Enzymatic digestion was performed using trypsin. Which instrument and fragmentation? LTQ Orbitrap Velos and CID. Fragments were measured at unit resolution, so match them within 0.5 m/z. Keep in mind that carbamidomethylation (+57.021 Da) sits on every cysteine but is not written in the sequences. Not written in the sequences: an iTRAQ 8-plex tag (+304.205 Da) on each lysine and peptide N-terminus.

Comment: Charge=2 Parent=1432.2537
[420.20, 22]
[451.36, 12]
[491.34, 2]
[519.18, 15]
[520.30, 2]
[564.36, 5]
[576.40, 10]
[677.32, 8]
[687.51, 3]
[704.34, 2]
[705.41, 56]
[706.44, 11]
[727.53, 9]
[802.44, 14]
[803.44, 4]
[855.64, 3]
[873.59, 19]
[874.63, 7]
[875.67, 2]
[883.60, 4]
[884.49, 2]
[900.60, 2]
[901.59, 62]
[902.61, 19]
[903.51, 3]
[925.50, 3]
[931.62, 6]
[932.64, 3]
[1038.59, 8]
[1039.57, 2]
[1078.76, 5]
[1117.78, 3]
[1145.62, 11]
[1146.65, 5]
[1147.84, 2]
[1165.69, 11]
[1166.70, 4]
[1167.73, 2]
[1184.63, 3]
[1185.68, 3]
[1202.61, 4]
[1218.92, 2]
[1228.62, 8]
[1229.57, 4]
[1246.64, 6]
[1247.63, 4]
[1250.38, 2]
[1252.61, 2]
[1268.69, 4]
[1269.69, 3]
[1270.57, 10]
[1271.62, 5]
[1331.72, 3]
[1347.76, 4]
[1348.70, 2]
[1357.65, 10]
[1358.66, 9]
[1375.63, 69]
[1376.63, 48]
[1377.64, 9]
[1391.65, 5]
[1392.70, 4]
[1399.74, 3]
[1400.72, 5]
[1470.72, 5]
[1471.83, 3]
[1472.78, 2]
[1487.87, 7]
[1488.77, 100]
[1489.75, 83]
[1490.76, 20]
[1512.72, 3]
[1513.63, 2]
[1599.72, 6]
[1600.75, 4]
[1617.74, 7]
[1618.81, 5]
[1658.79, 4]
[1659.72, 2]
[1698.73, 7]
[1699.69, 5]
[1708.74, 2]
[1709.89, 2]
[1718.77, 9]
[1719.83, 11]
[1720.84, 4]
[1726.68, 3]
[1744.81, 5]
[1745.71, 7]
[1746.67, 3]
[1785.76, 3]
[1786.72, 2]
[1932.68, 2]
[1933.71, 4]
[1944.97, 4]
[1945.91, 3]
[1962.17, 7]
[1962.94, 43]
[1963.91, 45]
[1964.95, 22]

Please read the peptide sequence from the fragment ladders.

The precursor appears at m/z 1432.2537 with charge 2+; its neutral mass is 2862.493 Da.

y series, C-terminal end first, starting from the mass of water plus a proton (19.018):
y1 451.36: +432.34 = K(+304.21)
y2 564.36: +113.00 = L/I
y3 727.53: +163.17 = Y
y5 931.62: +204.09 = a gap (could be F + G, or G + M(+15.99), in either order)
y6 1078.76: +147.14 = F
y7 1165.69: +86.93 = S
y9 1391.65: +225.96 = a gap (could be E + P, or L/I + L/I, in either order)
y10 1488.77: +97.12 = P
y12 1718.77: +230.00 = a gap (could be D + D, or E + T, or M + V, in either order)
y14 1962.94: +244.17 = a gap (could be D + E, or F + P, or L/I + M, or M(+15.99) + P, in either order)
Gap between the last y ion and the whole peptide (MH+): 900.56 = a stretch that the mass alone does not identify

From a start of one proton (1.007), the b ions read from the N-terminal end:
b1 420.20: +419.19 = D with the terminal +304.21
b2 519.18: +98.98 = V
b3 576.40: +57.22 = G
b4 705.41: +129.01 = E
b5 802.44: +97.03 = P
b6 901.59: +99.15 = V
b8 1145.62: +244.03 = a gap (could be D + E, or F + P, or L/I + M, or M(+15.99) + P, in either order)
b9 1246.64: +101.02 = T
b10 1375.63: +128.99 = E
b11 1472.78: +97.15 = P
b13 1698.73: +225.95 = a gap (could be E + P, or L/I + L/I, in either order)
b14 1785.76: +87.03 = S

These singly charged ions give only part of the sequence: DVGEPV{244.03}TEP{225.95}SF{204.09}YLK. L stands for leucine or isoleucine, which have the same mass.

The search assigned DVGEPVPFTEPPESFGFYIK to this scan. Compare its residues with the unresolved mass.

The gap of 244.03 is PF, calculated 244.121.
The gap of 225.95 is PE, calculated 226.095.
The gap of 204.09 is GF, calculated 204.090.
Total: 2862.494 Da calculated, 2862.493 Da from the precursor.

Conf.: 0.99
Ion assignments: 451.36 -> y1 | 564.36 -> y2 | 727.53 -> y3 | 931.62 -> y5 | 1078.76 -> y6 | 1165.69 -> y7 | 1391.65 -> y9 | 1488.77 -> y10 | 1718.77 -> y12 | 1962.94 -> y14 | 420.20 -> b1 | 519.18 -> b2 | 576.40 -> b3 | 705.41 -> b4 | 802.44 -> b5 | 901.59 -> b6 | 1145.62 -> b8 | 1246.64 -> b9 | 1375.63 -> b10 | 1472.78 -> b11 | 1698.73 -> b13 | 1785.76 -> b14 | 1470.72 -> y10-H2O | 1944.97 -> y14-H2O | 687.51 -> b4-H2O | 883.60 -> b6-H2O | 1228.62 -> b9-H2O | 1357.65 -> b10-H2O | 491.34 -> a2 | 677.32 -> a4 | 873.59 -> a6 | 1347.76 -> a10 | 520.30 -> b2 isotope | 706.44 -> b4 isotope | 803.44 -> b5 isotope | 902.61 -> b6 isotope | 932.64 -> y5 isotope | 1146.65 -> b8 isotope | 1166.70 -> y7 isotope | 1229.57 -> b9-H2O isotope | 1247.63 -> b9 isotope | 1358.66 -> b10-H2O isotope | 1376.63 -> b10 isotope | 1392.70 -> y9 isotope | 1489.75 -> y10 isotope | 1699.69 -> b13 isotope | 1719.83 -> y12 isotope | 1786.72 -> b14 isotope | 1963.91 -> y14 isotope